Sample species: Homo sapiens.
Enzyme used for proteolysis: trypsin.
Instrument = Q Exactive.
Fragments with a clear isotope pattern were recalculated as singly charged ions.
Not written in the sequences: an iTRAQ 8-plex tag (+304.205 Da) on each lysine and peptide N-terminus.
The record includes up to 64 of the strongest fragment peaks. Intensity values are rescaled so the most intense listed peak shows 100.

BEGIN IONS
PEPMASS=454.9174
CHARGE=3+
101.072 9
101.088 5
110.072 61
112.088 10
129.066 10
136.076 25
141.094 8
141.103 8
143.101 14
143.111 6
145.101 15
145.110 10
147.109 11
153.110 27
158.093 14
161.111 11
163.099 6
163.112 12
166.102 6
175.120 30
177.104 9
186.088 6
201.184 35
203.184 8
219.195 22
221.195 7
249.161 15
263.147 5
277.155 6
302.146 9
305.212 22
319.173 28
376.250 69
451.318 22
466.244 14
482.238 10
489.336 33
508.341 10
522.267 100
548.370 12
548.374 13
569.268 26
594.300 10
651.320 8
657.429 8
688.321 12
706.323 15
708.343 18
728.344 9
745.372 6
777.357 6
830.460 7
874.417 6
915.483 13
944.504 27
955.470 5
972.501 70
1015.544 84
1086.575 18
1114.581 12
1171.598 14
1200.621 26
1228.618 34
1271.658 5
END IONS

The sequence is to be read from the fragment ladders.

Precursor neutral mass is 1361.730 Da (m/z 454.9174, charge state 3+).

The y series goes from the C-terminus, and its starting value is water plus a proton (19.018):
y1 175.120: +156.102 = R
y3 319.173: +144.053 = a gap consistent with G + S
y4 482.238: +163.065 = Y
y5 569.268: +87.030 = S
y6 706.323: +137.055 = H
y7 777.357: +71.034 = A
y8 874.417: +97.060 = P
Last y -> MH+ (whole peptide): 488.32 = a gap consistent with A + L/I, after taking off the terminal +304.21

b series, N-terminal end first, starting from the mass of a proton (1.007):
b1 376.250: +375.243 = A with the terminal +304.21
b2 489.336: +113.086 = L/I
b4 657.429: +168.093 = a gap consistent with A + P

Combined: ALPAHSY(144.053 Da)R. These steps give only the mass of each gap. L stands for leucine or isoleucine, which have the same mass.

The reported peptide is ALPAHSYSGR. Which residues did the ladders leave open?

Gap 144.053 -> SG (144.053)
Calculated mass 1361.736 Da; observed 1361.730 Da.

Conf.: high
Ions assigned:
  110.07 imm(H)
  112.09 imm(R-17)
  136.08 imm(Y)
  158.09 y1-17
  175.12 y1
  302.15 y3-17
  305.21 tag ion
  319.17 y3
  376.25 b1
  482.24 y4
  489.34 b2
  569.27 y5
  657.43 b4
  688.32 y6-18
  706.32 y6
  777.36 y7
  874.42 y8